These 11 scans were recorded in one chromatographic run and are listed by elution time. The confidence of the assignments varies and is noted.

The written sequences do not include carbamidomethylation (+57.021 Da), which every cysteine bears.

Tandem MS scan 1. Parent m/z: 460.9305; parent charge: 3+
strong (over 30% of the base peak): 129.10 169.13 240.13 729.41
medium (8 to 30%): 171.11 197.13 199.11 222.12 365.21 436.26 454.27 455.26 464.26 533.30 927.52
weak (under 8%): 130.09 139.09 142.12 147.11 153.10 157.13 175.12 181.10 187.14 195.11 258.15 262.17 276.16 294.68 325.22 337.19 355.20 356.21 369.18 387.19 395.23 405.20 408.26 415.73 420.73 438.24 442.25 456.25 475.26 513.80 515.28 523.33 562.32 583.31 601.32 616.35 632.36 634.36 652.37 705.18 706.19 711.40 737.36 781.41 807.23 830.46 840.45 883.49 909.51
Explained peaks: 129.10 is y1-H2O, 130.09 is y1-NH3, 147.11 is y1, 169.13 is int. PV-CO, 171.11 is int. PT-CO, 181.10 is int. PT-H2O, 197.13 is int. PV, 199.11 is int. PT, 240.13 is b2-H2O, 258.15 is b2, 276.16 is y2, 325.22 is int. KPV, 337.19 is b3-H2O, 355.20 is b3, 356.21 is y6-H2O²⁺, 365.21 is y6²⁺, 387.19 is y3-H2O, 395.23 is int. PVPT, 405.20 is y3, 415.73 is y7²⁺, 436.26 is b4-H2O, 454.27 is b4, 464.26 is y8²⁺, 513.80 is y9²⁺, 515.28 is y4-H2O, 523.33 is int. PTPVK, 533.30 is y4, 562.32 is y10²⁺, 583.31 is int. PVKEE, 632.36 is y5, 634.36 is b6-H2O, 652.37 is b6, 711.40 is y6-H2O, 729.41 is y6, 830.46 is y7, 909.51 is y8-H2O, 927.52 is y8
Leading candidate: EKPVPTPVKEEK
Conf.: 0.99
Modifications: none
Error: +2.6 ppm
Species: Segatella baroniae

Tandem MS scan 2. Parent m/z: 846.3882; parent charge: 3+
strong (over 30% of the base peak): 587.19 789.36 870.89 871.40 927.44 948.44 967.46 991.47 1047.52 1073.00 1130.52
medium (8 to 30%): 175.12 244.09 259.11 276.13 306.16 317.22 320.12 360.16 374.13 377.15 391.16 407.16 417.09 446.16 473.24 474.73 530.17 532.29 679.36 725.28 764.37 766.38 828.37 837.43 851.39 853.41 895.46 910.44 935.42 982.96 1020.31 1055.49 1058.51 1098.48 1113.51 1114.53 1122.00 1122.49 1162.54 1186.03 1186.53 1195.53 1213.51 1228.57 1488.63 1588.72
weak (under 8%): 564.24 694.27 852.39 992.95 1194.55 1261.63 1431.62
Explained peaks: 175.12 is y1, 259.11 is b2-NH3, 276.13 is b2, 306.16 is y2, 374.13 is b3-NH3, 391.16 is b3, 407.16 is int. QDY, 474.73 is y8²⁺, 789.36 is y14²⁺, 851.39 is y7, 870.89 is y15²⁺, 871.40 is y15²⁺+i, 927.44 is y16²⁺, 948.44 is y8, 982.96 is y17-NH3²⁺, 991.47 is y17²⁺, 1047.52 is y9, 1073.00 is y18²⁺, 1122.00 is y19-NH3²⁺, 1130.52 is y19²⁺, 1162.54 is y10, 1186.03 is y20-NH3²⁺, 1186.53 is y20-NH3²⁺+i, 1194.55 is y20²⁺, 1488.63 is b12
Leading candidate: FQDYQLYGSRDDVPSSIEEMR isolated at M+2
Conf.: 0.99
Modifications: none
Species: Segatella baroniae

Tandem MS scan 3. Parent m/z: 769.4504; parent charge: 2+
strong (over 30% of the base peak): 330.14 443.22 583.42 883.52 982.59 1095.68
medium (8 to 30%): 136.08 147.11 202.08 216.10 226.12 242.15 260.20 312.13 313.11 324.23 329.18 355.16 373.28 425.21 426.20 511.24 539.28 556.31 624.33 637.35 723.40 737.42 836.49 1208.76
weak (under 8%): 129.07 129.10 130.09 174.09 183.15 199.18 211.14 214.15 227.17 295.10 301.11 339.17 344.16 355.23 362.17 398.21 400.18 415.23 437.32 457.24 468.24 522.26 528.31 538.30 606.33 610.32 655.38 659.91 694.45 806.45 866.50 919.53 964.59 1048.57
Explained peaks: 129.10 is y1-H2O, 130.09 is y1-NH3, 147.11 is y1, 174.09 is a2, 183.15 is int. PI-CO, 199.18 is int. LL-CO, 202.08 is b2, 211.14 is int. PI, 214.15 is int. QL-CO, 216.10 is int. SQ, 226.12 is int. QP, 227.17 is int. LL, 242.15 is int. QL, 260.20 is y2, 301.11 is int. N[Deamidated]GQ, 312.13 is b3-H2O, 313.11 is b3-NH3, 324.23 is int. PIL, 329.18 is int. SQL, 330.14 is b3, 355.23 is int. QLL, 373.28 is y3, 400.18 is int. VN[Deamidated]GQ, 415.23 is a4, 425.21 is b4-H2O, 426.20 is b4-NH3, 437.32 is int. PILI, 443.22 is b4, 528.31 is a5, 538.30 is b5-H2O, 539.28 is b5-NH3, 556.31 is b5, 583.42 is y5, 655.38 is b6, 694.45 is y6-NH3, 866.50 is y8-NH3, 883.52 is y8, 982.59 is y9, 1095.68 is y10, 1208.76 is y11
Leading candidate: NSQLLVN[Deamidated]GQPILIK
Conf.: 0.85
Could also be: NSQLLVNGQ[Deamidated]PILIK [0.05]
Modifications: deamidation on N7
Error: -0.8 ppm
Species: Segatella baroniae

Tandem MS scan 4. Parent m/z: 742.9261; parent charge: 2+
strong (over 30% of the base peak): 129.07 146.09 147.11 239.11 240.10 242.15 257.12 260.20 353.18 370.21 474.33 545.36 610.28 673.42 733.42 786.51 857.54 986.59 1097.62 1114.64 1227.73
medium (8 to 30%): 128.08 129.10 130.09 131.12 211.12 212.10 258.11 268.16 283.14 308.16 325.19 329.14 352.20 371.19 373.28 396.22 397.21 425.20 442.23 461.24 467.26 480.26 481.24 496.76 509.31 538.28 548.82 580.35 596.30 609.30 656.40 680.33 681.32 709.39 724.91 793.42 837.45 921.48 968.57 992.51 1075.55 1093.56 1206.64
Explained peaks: 129.10 is y1-H2O, 130.09 is y1-NH3, 147.11 is y1, 239.11 is b2-H2O, 240.10 is b2-NH3, 242.15 is int. QL, 257.12 is b2, 258.11 is int. QE, 260.20 is y2, 329.14 is int. QEA, 352.20 is b3-H2O, 353.18 is b3-NH3, 370.21 is b3, 371.19 is int. LQE, 373.28 is y3, 442.23 is int. LQEA, 474.33 is y4, 480.26 is b4-H2O, 481.24 is b4-NH3, 545.36 is y5, 548.82 is y10-H2O²⁺, 609.30 is b5-H2O, 610.28 is b5-NH3, 656.40 is y6-NH3, 673.42 is y6, 680.33 is b6-H2O, 681.32 is b6-NH3, 733.42 is precursor-H2O²⁺, 786.51 is y7, 793.42 is b7-H2O, 857.54 is y8, 921.48 is b8-H2O, 968.57 is y9-H2O, 986.59 is y9, 992.51 is b9-H2O, 1093.56 is b10-H2O, 1097.62 is y10-NH3, 1114.64 is y10, 1206.64 is b11-H2O, 1227.73 is y11
Leading candidate: QQLQEAIQATILK isolated at M+1
Conf.: 0.99
Modifications: none
Species: Segatella baroniae

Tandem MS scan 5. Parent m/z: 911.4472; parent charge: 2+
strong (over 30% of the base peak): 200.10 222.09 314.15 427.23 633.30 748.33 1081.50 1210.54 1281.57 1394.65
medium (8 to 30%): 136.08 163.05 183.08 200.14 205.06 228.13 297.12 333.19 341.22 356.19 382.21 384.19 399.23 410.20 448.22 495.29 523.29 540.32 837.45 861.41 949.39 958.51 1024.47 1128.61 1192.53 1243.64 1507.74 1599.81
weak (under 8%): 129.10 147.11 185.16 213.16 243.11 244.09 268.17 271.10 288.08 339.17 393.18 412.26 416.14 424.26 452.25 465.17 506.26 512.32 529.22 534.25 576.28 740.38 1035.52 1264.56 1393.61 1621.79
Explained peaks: 129.10 is y1-H2O, 136.08 is imm. Y, 147.11 is y1, 183.08 is b2-NH3, 200.10 is b2, 200.14 is int. NL-CO, 228.13 is int. NL, 243.11 is int. QN, 244.09 is int. QD, 297.12 is b3-NH3, 314.15 is b3, 333.19 is y2, 341.22 is int. NLI, 356.19 is int. QNL, 399.23 is a4, 410.20 is b4-NH3, 412.26 is int. NLIA, 416.14 is int. N[Deamidated]GQD, 427.23 is b4, 448.22 is y3, 512.32 is a5, 523.29 is b5-NH3, 540.32 is b5, 576.28 is y4, 633.30 is y5, 748.33 is y6, 861.41 is y7, 1024.47 is y8, 1081.50 is y9, 1192.53 is y10-H2O, 1210.54 is y10, 1281.57 is y11, 1394.65 is y12, 1507.74 is y13, 1621.79 is y14
Leading candidate: AQNLIAEGYIN[Deamidated]GQDWK isolated at M+1
Conf.: 0.90
Modifications: deamidation on N11
Species: Segatella baroniae

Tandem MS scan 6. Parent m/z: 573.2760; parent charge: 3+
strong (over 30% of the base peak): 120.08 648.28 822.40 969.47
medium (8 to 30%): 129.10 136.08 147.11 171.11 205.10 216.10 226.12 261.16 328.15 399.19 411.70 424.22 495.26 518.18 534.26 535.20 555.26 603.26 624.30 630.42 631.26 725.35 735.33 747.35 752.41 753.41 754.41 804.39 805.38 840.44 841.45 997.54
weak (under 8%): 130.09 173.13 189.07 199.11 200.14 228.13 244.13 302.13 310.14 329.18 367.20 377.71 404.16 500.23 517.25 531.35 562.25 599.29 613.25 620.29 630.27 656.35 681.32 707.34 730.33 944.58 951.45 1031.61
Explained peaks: 120.08 is imm. F, 129.10 is y1-H2O, 130.09 is y1-NH3, 136.08 is imm. Y, 147.11 is y1, 171.11 is int. PT-CO, 189.07 is b2, 199.11 is int. PT, 200.14 is int. NI-CO, 216.10 is int. TN, 228.13 is int. NI, 244.13 is y2-NH3, 261.16 is y2, 302.13 is int. TEA, 310.14 is int. PTE-H2O, 328.15 is int. PTE, 329.18 is int. TNI, 399.19 is int. PTEA, 404.16 is int. GMTN, 411.70 is y7²⁺, 424.22 is y3, 495.26 is y4, 518.18 is b5-NH3, 535.20 is b5, 562.25 is int. PTEAY, 620.29 is a6, 624.30 is y5, 630.27 is b6-H2O, 631.26 is b6-NH3, 648.28 is b6, 707.34 is y6-H2O, 725.35 is y6, 730.33 is b7-NH3, 747.35 is b7, 804.39 is y7-H2O, 822.40 is y7, 951.45 is y8-H2O, 969.47 is y8
Leading candidate: MGMTNIVFPTEAYNK isolated at M+2
Conf.: 0.99
Modifications: none
Species: Segatella baroniae

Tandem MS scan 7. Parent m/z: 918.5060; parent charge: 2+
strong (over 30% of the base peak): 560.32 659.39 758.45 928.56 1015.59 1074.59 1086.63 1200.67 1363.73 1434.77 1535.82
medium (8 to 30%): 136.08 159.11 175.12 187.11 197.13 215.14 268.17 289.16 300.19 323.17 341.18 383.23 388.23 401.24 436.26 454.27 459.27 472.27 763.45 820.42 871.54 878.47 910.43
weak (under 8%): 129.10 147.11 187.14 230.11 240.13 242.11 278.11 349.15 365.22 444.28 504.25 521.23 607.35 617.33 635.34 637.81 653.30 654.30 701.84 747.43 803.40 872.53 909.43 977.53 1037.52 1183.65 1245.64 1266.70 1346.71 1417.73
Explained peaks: 136.08 is imm. Y, 159.11 is a2, 175.12 is y1, 187.11 is b2, 187.14 is int. IT-CO, 197.13 is int. IT-H2O, 215.14 is int. IT, 278.11 is int. YN, 289.16 is y3, 300.19 is b3, 349.15 is int. AYN, 383.23 is b4-H2O, 388.23 is y4, 401.24 is b4, 444.28 is a5, 454.27 is b5-H2O, 459.27 is y5, 472.27 is b5, 560.32 is y6, 607.35 is a6, 617.33 is b6-H2O, 635.34 is b6, 659.39 is y7, 758.45 is y8, 803.40 is b8-NH3, 820.42 is b8, 871.54 is y9, 928.56 is y10, 1015.59 is y11, 1086.63 is y12, 1183.65 is y13-NH3, 1200.67 is y13, 1346.71 is y14-NH3, 1363.73 is y14, 1417.73 is y15-NH3, 1434.77 is y15, 1535.82 is y16
Leading candidate: SVITAYNASGIVVTAVGGR isolated at M+1
Conf.: 0.99
Modifications: none
Species: Segatella baroniae

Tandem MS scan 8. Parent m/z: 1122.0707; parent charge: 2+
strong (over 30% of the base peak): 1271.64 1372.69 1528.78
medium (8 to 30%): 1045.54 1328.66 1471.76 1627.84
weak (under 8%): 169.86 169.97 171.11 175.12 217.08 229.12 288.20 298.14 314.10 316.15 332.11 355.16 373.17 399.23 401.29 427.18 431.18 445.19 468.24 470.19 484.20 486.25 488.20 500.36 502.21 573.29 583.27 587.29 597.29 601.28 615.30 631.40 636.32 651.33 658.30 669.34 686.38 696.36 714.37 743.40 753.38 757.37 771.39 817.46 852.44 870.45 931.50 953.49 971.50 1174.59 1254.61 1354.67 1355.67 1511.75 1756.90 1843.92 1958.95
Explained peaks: 171.11 is b2, 175.12 is y1, 217.08 is int. SE, 229.12 is int. ID, 288.20 is y2, 298.14 is int. IDS-H2O, 314.10 is int. DSE-H2O, 316.15 is int. IDS, 332.11 is int. DSE, 373.17 is int. SEVG, 399.23 is b4, 401.29 is y3, 431.18 is int. DSEV, 445.19 is int. IDSE, 468.24 is b5-H2O, 486.25 is b5, 500.36 is y4, 597.29 is b6-H2O, 615.30 is b6, 631.40 is y5, 636.32 is y11²⁺, 686.38 is a7, 696.36 is b7-H2O, 714.37 is b7, 743.40 is a8, 753.38 is b8-H2O, 771.39 is b8, 817.46 is y7, 852.44 is b9-H2O, 870.45 is b9, 931.50 is y8, 953.49 is b10-H2O, 971.50 is b10, 1045.54 is y9, 1174.59 is y10, 1254.61 is y11-NH3, 1271.64 is y11, 1354.67 is y12-H2O, 1355.67 is y12-NH3, 1372.69 is y12, 1471.76 is y13, 1511.75 is y14-NH3, 1528.78 is y14, 1627.84 is y15, 1756.90 is y16, 1843.92 is y17, 1958.95 is y18
Leading candidate: GIIDSEVGVTPENNGEMVILR isolated at M+1
Conf.: 0.99
Modifications: none
Species: Segatella baroniae

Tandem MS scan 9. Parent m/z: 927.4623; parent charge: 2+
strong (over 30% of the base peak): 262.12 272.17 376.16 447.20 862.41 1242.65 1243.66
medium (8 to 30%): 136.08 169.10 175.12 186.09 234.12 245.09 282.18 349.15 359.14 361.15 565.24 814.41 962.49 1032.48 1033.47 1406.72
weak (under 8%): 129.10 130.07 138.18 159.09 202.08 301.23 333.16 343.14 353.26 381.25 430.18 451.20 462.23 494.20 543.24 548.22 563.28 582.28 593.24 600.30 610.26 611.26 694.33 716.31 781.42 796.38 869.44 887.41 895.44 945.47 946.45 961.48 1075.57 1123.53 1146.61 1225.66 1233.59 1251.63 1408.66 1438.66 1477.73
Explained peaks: 129.10 is y1-H2O, 136.08 is imm. Y, 159.09 is imm. W, 234.12 is a2, 245.09 is b2-NH3, 262.12 is b2, 282.18 is int. PAL, 333.16 is int. FNA, 349.15 is int. NAY, 359.14 is b3-NH3, 376.16 is b3, 381.25 is int. PALV, 430.18 is b4-NH3, 447.20 is b4, 462.23 is y3, 548.22 is int. MTWE, 563.28 is y4, 593.24 is b5-NH3, 610.26 is b5, 611.26 is b5+i, 694.33 is y5, 716.31 is int. PAMTWE, 862.41 is y7, 869.44 is y15²⁺, 961.48 is y8, 962.49 is y8+i, 1242.65 is y11, 1243.66 is y11+i
Leading candidate: NFNAYPALVPAMTWEK isolated at M+2
Conf.: 0.99
Modifications: none
Species: Segatella baroniae

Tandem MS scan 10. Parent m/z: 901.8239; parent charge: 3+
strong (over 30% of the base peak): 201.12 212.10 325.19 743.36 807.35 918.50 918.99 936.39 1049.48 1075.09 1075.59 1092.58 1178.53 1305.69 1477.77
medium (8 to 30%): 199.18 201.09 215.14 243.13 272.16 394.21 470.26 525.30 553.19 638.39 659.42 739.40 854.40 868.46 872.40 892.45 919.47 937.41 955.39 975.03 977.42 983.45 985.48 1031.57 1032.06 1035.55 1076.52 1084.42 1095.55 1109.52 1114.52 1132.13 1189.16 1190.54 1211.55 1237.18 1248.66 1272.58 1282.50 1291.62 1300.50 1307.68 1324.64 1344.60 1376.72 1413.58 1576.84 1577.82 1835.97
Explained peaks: 201.12 is a2, 272.16 is int. AVT, 325.19 is int. IPN, 638.39 is int. PNLSLI, 659.42 is y6, 739.40 is y15²⁺, 918.50 is y19²⁺, 975.03 is y20²⁺, 1031.57 is y21²⁺, 1032.06 is y21²⁺+i, 1035.55 is y9, 1075.09 is y22²⁺, 1075.59 is y22²⁺+i, 1092.58 is y10, 1237.18 is y25²⁺, 1248.66 is y12, 1305.69 is y13, 1376.72 is y14, 1477.77 is y15, 1576.84 is y16, 1835.97 is y19
Leading candidate: DIPNLSLITSAVTAGGVGNFDATALRK isolated at M+2
Conf.: 0.98
Modifications: none
Species: Segatella baroniae

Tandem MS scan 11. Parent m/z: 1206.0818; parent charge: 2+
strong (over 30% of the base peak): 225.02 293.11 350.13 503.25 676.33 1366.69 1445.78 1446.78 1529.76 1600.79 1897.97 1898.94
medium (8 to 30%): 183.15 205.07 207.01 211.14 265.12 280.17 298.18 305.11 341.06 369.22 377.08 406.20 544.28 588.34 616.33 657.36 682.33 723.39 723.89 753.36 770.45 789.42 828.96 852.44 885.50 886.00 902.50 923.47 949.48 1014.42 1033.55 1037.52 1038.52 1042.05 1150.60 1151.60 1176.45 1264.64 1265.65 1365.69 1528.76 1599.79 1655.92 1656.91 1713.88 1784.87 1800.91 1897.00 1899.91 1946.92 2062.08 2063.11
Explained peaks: 280.17 is int. PSL-H2O, 298.18 is int. PSL, 350.13 is b3, 369.22 is int. PSLA, 682.33 is y5, 753.36 is y6, 852.44 is y7, 923.47 is y8, 949.48 is y17²⁺, 1037.52 is y9, 1038.52 is y9+i, 1150.60 is y10, 1151.60 is y10+i, 1265.65 is y11, 1366.69 is y12, 1529.76 is y13, 1600.79 is y14, 1713.88 is y15, 1800.91 is y16, 1897.97 is y17
Leading candidate: DAYYPSLAYTN[Deamidated]INAVASSFWR isolated at M+1
Conf.: 0.60
Could also be: DAYYPSLAYTNINAVASSFWR isolated at M+2 [0.30]
Species: Segatella baroniae

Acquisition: Biological source: Segatella baroniae B14. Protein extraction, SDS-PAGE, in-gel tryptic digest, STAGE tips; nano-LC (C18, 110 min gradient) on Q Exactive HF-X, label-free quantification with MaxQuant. Recorded for this sample: strain: B14; material: cells; medium: M2-B. Digest: trypsin. Tandem mass spectra were obtained by HCD.